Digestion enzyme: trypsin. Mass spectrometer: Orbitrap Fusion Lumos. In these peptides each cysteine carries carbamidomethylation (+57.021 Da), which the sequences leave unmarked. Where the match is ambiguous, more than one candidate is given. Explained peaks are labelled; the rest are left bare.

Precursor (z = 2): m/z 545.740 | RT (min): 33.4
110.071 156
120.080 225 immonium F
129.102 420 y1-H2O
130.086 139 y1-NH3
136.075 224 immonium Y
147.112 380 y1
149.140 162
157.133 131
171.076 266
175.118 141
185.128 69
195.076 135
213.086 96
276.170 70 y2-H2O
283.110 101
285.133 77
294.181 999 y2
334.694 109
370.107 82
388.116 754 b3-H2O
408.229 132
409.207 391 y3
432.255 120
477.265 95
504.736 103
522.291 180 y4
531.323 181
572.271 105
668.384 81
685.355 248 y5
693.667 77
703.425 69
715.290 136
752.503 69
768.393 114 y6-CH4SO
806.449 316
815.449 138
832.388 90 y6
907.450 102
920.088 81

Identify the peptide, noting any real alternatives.
#1 EEM[Oxidation]YIDFK (99%)